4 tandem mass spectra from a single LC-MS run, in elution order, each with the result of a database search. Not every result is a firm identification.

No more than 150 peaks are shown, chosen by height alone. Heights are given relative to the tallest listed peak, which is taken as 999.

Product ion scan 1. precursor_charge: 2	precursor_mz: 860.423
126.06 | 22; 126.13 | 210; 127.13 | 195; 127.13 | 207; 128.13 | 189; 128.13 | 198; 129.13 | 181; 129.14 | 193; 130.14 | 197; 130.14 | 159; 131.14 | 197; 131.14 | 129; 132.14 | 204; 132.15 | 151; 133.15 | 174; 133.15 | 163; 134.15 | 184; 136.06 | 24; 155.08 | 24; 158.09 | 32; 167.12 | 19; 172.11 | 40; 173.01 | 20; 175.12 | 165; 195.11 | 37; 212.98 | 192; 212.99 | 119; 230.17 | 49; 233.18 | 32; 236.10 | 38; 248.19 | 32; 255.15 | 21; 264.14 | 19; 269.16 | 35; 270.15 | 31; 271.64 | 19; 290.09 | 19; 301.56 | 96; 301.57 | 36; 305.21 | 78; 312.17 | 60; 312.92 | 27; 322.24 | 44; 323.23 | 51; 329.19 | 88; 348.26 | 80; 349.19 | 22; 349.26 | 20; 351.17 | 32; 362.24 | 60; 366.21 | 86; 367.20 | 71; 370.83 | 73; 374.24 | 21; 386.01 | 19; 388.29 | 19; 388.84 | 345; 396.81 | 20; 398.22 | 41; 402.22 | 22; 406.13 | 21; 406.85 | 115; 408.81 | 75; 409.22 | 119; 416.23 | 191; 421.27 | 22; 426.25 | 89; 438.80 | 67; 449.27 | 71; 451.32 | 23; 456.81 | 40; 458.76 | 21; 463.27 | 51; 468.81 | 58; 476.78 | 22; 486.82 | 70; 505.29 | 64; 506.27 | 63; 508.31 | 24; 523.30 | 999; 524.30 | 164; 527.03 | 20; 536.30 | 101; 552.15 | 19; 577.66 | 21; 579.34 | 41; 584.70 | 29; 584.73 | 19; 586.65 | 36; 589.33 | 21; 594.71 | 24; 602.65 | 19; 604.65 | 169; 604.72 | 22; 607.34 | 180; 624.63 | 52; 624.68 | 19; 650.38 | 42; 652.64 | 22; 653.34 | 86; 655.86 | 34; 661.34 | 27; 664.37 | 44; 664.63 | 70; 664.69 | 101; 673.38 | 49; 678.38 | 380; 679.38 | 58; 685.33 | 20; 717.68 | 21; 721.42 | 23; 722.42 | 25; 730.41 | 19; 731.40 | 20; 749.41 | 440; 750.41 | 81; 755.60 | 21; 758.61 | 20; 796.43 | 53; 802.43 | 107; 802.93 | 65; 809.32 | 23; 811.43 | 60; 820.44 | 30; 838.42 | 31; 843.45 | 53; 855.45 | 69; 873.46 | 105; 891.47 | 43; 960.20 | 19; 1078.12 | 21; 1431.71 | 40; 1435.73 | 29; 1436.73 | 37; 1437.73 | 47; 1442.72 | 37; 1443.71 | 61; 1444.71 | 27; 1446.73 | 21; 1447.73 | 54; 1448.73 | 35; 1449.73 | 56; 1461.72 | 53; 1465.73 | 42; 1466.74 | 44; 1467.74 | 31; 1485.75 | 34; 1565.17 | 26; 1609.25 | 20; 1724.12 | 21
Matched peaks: 175.12 y(1); 329.19 y(3); 426.25 y(4); 523.30 y(5); 362.24 b(1); 449.27 b(2); 536.30 b(3); 607.34 b(4); 678.38 b(5); 749.41 b(6); 158.09 y(1)-NH3; 312.17 y(3)-NH3; 409.22 y(4)-NH3; 506.27 y(5)-NH3; 873.46 y(9)-H3PO4; 589.33 b(4)-H2O; 731.40 b(6)-H2O; 421.27 a(2); 508.31 a(3); 579.34 a(4); 650.38 a(5); 721.42 a(6); 811.43 precursor-H3PO4++; 155.08 int(PG); 167.12 int(PP-CO); 195.11 int(PP); 349.19 int(PPPG); 305.21 intact tag; 126.13 reporter; 127.13 reporter; 127.13 reporter; 128.13 reporter; 128.13 reporter; 129.13 reporter; 129.14 reporter; 130.14 reporter; 130.14 reporter; 131.14 reporter; 131.14 reporter; 132.14 reporter; 132.15 reporter; 133.15 reporter; 133.15 reporter; 134.15 reporter; 524.30 y(5) iso1; 679.38 b(5) iso1; 750.41 b(6) iso1
Leading candidate: (+304.21)-GSSAAAPPSS(+79.97)PPPGR
P(correct): 90%
Not ruled out: (+304.21)-GSSAAAPPS(+79.97)SPPPGR (prob. 5%)
The fragments leave the site open.

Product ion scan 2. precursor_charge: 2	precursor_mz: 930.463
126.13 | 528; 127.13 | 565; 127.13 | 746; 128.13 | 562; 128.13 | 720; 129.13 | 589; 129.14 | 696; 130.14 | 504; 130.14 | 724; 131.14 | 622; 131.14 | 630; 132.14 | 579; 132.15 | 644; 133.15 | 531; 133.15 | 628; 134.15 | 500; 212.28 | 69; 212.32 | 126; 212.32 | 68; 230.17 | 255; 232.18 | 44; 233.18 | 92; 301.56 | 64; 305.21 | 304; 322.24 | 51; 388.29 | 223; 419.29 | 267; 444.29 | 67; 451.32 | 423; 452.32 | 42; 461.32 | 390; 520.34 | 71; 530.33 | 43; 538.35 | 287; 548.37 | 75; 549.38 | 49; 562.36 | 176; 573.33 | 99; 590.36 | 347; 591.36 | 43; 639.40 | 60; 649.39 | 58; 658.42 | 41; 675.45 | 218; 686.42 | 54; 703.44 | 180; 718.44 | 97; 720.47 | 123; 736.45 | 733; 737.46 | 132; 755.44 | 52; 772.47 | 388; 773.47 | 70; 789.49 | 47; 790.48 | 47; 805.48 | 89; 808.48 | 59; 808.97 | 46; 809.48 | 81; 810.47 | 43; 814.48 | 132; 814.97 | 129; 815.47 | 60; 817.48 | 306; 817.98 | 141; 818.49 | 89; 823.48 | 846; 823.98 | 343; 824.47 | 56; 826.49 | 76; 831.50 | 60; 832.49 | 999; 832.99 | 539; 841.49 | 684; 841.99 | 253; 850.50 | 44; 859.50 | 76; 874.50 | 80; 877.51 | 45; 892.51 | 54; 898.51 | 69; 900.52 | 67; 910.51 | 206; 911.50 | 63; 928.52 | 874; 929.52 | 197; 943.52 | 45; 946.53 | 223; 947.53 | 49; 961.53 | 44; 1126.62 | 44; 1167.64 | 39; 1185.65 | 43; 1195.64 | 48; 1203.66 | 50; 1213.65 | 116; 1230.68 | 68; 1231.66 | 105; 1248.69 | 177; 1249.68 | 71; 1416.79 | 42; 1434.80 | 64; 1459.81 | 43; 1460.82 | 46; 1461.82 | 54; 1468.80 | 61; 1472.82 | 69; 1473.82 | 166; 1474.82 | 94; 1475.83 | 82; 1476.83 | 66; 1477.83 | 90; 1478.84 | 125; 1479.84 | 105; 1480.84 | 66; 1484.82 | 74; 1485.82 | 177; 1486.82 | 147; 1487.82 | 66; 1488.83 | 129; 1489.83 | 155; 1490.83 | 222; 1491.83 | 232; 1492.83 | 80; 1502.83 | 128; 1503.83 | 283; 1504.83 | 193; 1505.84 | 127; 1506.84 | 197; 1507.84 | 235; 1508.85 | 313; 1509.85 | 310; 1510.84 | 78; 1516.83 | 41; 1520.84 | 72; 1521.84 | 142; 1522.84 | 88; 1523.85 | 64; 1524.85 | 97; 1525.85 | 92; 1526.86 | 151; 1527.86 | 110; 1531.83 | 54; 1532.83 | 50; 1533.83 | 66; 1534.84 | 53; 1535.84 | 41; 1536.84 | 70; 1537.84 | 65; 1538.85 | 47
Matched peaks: 451.32 y(1); 538.35 y(2); 639.40 y(3); 736.45 y(4); 461.32 b(1); 590.36 b(2); 703.44 b(3); 790.48 b(4); 520.34 y(2)-H2O; 718.44 y(4)-H2O; 805.48 y(5)-H3PO4; 573.33 b(2)-NH3; 686.42 b(3)-NH3; 772.47 b(4)-H2O; 859.50 b(5)-H3PO4; 562.36 a(2); 675.45 a(3); 305.21 intact tag; 126.13 reporter; 127.13 reporter; 127.13 reporter; 128.13 reporter; 128.13 reporter; 129.13 reporter; 129.14 reporter; 130.14 reporter; 130.14 reporter; 131.14 reporter; 131.14 reporter; 132.14 reporter; 132.15 reporter; 133.15 reporter; 133.15 reporter; 134.15 reporter; 452.32 y(1) iso1; 591.36 b(2) iso1; 737.46 y(4) iso1; 773.47 b(4)-H2O iso1
Leading candidate: (+304.21)-REISS(+79.97)S(+79.97)PTSK(+304.21)
P(correct): 50%
Not ruled out: (+304.21)-REIS(+79.97)SS(+79.97)PTSK(+304.21) (prob. 45%)
The fragments leave the site open.

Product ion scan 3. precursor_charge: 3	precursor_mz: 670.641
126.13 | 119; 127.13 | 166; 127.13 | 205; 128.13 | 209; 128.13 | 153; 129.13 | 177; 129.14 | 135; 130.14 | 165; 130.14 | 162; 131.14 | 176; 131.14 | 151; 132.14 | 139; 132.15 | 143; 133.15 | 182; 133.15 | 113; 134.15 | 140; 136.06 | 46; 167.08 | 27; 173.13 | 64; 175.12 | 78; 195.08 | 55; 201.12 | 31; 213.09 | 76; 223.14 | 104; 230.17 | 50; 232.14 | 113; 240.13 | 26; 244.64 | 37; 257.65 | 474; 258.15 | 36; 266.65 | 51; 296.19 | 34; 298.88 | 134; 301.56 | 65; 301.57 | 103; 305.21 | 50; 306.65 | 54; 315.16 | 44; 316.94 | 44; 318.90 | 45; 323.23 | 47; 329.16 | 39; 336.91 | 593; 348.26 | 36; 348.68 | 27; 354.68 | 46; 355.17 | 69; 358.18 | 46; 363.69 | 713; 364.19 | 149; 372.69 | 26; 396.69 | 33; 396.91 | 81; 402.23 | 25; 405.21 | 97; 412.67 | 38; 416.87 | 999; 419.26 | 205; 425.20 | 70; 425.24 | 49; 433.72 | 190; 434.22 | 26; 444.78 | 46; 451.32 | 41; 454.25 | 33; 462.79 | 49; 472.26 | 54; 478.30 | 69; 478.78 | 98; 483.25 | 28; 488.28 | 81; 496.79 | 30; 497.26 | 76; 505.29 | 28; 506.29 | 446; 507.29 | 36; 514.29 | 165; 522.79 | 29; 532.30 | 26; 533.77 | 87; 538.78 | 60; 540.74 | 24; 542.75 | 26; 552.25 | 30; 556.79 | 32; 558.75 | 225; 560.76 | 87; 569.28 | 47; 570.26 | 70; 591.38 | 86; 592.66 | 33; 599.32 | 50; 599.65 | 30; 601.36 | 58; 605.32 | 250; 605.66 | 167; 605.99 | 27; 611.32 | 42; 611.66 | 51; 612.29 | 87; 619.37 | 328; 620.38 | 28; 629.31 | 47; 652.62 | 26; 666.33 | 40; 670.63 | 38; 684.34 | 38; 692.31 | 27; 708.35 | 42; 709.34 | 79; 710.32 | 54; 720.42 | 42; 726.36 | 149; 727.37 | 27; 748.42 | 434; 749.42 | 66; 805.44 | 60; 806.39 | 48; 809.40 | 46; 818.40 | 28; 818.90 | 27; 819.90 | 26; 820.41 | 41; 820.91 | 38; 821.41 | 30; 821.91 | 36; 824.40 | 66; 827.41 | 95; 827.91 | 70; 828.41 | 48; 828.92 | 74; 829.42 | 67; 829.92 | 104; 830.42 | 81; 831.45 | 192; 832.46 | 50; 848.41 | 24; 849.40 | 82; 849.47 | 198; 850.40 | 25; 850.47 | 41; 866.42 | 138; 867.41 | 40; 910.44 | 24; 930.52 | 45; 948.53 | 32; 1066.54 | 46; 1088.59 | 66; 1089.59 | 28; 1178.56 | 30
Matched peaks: 175.12 y(1); 232.14 y(2); 223.14 y(4)++; 412.67 y(7)++; 419.26 b(1); 506.29 b(2); 619.37 b(3); 748.42 b(4); 849.47 b(5); 948.53 b(6); 514.29 y(5)-H3PO4; 257.65 y(5)-H3PO4++; 629.31 y(6)-H3PO4; 315.16 y(6)-H3PO4++; 726.36 y(7)-H3PO4; 363.69 y(7)-H3PO4++; 488.28 b(2)-H2O; 601.36 b(3)-H2O; 831.45 b(5)-H2O; 930.52 b(6)-H2O; 1088.59 b(8)-H3PO4; 478.30 a(2); 591.38 a(3); 720.42 a(4); 173.13 int(SL-CO); 201.12 int(SL); 213.09 int(PD); 240.13 int(TVG-H2O); 258.15 int(TVG); 305.21 intact tag; 126.13 reporter; 127.13 reporter; 127.13 reporter; 128.13 reporter; 128.13 reporter; 129.13 reporter; 129.14 reporter; 130.14 reporter; 130.14 reporter; 131.14 reporter; 131.14 reporter; 132.14 reporter; 132.15 reporter; 133.15 reporter; 133.15 reporter; 134.15 reporter; 364.19 y(7)-H3PO4++ iso1; 507.29 b(2) iso1; 620.38 b(3) iso1; 727.37 y(7)-H3PO4 iso1; 749.42 b(4) iso1; 832.46 b(5)-H2O iso1; 850.47 b(5) iso1; 1089.59 b(8)-H3PO4 iso1
Leading candidate: (+304.21)-NSLETVGT(+79.97)PDS(+79.97)GRGR
P(correct): 99%

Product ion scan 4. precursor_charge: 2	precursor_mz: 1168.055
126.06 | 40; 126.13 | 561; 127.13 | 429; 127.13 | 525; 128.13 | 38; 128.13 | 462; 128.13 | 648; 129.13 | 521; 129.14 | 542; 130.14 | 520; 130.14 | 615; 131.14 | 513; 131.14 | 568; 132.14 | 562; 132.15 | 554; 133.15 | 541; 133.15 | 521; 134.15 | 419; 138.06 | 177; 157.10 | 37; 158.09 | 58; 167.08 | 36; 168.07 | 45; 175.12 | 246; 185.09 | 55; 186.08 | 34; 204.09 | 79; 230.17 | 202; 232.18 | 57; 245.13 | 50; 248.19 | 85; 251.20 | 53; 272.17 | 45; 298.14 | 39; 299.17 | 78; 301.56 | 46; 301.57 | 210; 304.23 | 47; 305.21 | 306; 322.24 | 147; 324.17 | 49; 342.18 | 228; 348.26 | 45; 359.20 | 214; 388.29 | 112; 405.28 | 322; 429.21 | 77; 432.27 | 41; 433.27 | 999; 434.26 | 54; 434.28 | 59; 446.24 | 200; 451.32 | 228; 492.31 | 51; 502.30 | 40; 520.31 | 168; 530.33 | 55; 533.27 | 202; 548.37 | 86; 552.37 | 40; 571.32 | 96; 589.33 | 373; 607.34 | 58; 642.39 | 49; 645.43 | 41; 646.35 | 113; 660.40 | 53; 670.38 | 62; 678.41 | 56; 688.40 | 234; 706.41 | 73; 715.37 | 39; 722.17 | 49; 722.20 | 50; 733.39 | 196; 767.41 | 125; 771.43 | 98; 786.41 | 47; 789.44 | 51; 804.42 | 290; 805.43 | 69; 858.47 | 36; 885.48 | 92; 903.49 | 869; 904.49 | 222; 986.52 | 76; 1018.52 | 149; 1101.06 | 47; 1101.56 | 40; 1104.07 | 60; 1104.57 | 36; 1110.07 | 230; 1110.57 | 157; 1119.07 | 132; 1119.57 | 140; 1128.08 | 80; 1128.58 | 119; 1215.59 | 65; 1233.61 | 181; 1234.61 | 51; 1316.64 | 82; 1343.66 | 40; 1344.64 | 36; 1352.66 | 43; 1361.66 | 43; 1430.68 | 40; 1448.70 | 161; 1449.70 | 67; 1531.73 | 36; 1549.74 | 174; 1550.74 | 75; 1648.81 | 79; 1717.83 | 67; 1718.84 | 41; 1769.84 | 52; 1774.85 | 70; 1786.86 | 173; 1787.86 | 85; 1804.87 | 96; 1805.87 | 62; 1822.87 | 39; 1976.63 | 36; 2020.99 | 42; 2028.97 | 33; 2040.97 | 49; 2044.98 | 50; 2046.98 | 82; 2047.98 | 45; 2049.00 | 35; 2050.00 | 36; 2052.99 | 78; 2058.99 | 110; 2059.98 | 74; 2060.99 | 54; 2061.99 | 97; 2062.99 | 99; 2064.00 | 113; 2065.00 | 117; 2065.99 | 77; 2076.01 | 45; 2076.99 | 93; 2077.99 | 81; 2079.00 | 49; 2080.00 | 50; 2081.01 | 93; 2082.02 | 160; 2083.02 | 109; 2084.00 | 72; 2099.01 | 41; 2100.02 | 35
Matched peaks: 175.12 y(1); 359.20 y(3); 446.24 y(4); 533.27 y(5); 646.35 y(6); 733.39 y(7); 804.42 y(8); 903.49 y(9); 1018.52 y(10); 1233.61 y(12); 1361.66 y(13); 1448.70 y(14); 433.27 b(1); 520.31 b(2); 607.34 b(3); 706.41 b(4); 158.09 y(1)-NH3; 245.13 y(2)-NH3; 342.18 y(3)-NH3; 429.21 y(4)-NH3; 715.37 y(7)-H2O; 786.41 y(8)-H2O; 885.48 y(9)-H2O; 1215.59 y(12)-H2O; 1343.66 y(13)-H2O; 1344.64 y(13)-NH3; 1430.68 y(14)-H2O; 1531.73 y(15)-H3PO4; 1717.83 y(17)-H3PO4; 1804.87 y(18)-H3PO4; 502.30 b(2)-H2O; 589.33 b(3)-H2O; 688.40 b(4)-H2O; 789.44 b(5)-H3PO4; 405.28 a(1); 492.31 a(2); 678.41 a(4); 1119.07 precursor-H3PO4++; 157.10 int(SP-CO); 167.08 int(SP-H2O); 185.09 int(SP); 305.21 intact tag; 126.13 reporter; 127.13 reporter; 127.13 reporter; 128.13 reporter; 128.13 reporter; 128.13 reporter; 129.13 reporter; 129.14 reporter; 130.14 reporter; 130.14 reporter; 131.14 reporter; 131.14 reporter; 132.14 reporter; 132.15 reporter; 133.15 reporter; 133.15 reporter; 134.15 reporter; 434.28 b(1) iso1; 805.43 y(8) iso1; 904.49 y(9) iso1; 1119.57 precursor-H3PO4++ iso1; 1234.61 y(12) iso1; 1449.70 y(14) iso1; 1718.84 y(17)-H3PO4 iso1; 1805.87 y(18)-H3PO4 iso1
Leading candidate: (+304.21)-QSSVT(+79.97)SQSQDVASLSSPSR
P(correct): 65%
Not ruled out: (+304.21)-QSS(+79.97)VTSQSQDVASLSSPSR (prob. 30%); (+304.21)-QSSVTS(+79.97)QSQDVASLSSPSR (prob. 5%)
The fragments leave the site open.

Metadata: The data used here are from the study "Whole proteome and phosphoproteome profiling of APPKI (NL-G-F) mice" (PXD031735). The sample under study is from Mus musculus. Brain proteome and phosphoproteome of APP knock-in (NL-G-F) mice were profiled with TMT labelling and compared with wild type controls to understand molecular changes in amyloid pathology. Conditions of this sample: material: brain. Cleaved with trypsin. MS2 spectra: HCD, acquired on Q Exactive HF.